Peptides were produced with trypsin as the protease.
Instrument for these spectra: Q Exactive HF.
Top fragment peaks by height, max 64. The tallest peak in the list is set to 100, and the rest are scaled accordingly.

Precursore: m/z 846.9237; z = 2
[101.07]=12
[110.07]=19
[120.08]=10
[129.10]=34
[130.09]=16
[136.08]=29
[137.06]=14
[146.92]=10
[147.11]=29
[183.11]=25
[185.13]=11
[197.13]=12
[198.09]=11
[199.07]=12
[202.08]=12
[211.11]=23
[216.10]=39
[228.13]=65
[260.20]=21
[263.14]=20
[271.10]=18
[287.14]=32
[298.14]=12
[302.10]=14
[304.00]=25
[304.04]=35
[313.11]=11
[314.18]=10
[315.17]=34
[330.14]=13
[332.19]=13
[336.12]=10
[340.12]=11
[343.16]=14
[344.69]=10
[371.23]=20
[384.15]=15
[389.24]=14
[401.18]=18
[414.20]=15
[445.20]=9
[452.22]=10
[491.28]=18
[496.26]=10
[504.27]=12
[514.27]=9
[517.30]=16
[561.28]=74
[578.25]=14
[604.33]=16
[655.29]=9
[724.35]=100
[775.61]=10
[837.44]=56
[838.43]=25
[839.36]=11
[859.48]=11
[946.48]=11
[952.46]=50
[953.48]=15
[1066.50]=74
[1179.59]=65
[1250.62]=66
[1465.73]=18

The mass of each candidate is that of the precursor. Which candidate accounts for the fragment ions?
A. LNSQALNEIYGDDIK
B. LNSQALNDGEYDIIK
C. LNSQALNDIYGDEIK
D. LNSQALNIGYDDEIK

Choose C, LNSQALNDIYGDEIK. Matched b and y ions per candidate: 10 for A, 11 for B, 15 for C and 12 for D.

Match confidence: 99%
Ion assignments: 101.07 -> Imm-Q | 129.10 -> y1-18 | 130.09 -> y1-17 | 136.08 -> Imm-Y | 147.11 -> y1 | 185.13 -> int. AL | 198.09 -> int. SQ-18 | 202.08 -> int. NS | 211.11 -> b2-17 | 216.10 -> int. SQ | 228.13 -> b2 | 260.20 -> y2 | 287.14 -> int. SQA | 298.14 -> b3-17 | 302.10 -> int. GDE | 315.17 -> b3 | 330.14 -> int. NSQ | 336.12 -> int. YGD | 343.16 -> int. LND | 371.23 -> y3-18 | 389.24 -> y3 | 401.18 -> int. NSQA | 414.20 -> int. ALND | 496.26 -> b5-18 | 504.27 -> y4 | 514.27 -> b5 | 561.28 -> y5 | 724.35 -> y6 | 837.44 -> y7 | 838.43 -> parent-17^2 | 952.46 -> y8 | 1066.50 -> y9 | 1179.59 -> y10 | 1250.62 -> y11 | 1465.73 -> y13